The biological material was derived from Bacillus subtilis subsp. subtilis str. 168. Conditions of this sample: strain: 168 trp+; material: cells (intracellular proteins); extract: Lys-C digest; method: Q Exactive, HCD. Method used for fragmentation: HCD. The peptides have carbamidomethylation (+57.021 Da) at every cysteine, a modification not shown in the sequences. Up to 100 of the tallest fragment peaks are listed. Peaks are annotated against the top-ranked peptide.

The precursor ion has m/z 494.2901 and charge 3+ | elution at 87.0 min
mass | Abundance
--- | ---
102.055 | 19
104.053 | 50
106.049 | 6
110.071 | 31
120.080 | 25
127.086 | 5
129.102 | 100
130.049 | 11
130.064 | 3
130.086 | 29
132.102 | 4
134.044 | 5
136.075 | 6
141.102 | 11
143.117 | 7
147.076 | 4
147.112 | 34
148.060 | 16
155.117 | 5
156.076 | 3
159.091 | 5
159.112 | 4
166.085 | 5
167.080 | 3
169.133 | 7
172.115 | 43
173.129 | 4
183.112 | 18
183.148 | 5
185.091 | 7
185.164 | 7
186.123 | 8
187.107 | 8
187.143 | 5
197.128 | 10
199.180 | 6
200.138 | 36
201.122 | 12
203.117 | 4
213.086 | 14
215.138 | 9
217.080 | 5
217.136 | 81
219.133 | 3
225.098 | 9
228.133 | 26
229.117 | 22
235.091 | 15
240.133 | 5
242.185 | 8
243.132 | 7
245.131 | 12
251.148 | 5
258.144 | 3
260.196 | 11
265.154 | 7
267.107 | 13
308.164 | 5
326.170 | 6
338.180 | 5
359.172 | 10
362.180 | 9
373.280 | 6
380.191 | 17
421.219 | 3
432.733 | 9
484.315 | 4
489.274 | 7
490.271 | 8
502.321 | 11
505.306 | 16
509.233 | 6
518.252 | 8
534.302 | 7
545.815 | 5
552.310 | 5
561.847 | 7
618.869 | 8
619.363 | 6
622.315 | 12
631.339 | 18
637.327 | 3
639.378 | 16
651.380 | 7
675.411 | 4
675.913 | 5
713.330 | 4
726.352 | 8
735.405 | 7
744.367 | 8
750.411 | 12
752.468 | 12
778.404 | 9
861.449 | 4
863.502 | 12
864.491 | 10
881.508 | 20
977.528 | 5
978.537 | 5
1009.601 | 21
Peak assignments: 147.112 y1 +K | 260.196 y2 +I | 373.280 y3 +L | 187.143 y3++ | 502.321 y4 +E | 639.378 y5 +H | 752.468 y6 +I | 881.508 y7 +E | 1009.601 y8 +K | 505.306 y8++ | 561.847 y9++ +I | 618.869 y10++ +N | 675.411 y11++ +L | 245.131 b2 +ML | 359.172 b3 +N | 490.271 b8++ | 129.102 y1-H2O | 130.086 y1-NH3 | 242.185 y2-H2O | 484.315 y4-H2O | 863.502 y7-H2O | 217.136 a2 | 362.180 EIH-H2O internal | 380.191 EIH internal | 509.233 EIHE internal | 102.055 immonium E | 104.053 immonium M | 110.071 immonium H | 675.913 y11++ 13C
First choice: MLNIKEIHELIK - high
Modified residues: none
Formula: C67H117N17O18S
Error: +0.1 ppm
Bond coverage: 11 of 11
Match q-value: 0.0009
Protein match: Biotin carboxyl carrier protein of acetyl-CoA carboxylase (accB, P49786)
Residues: 1-12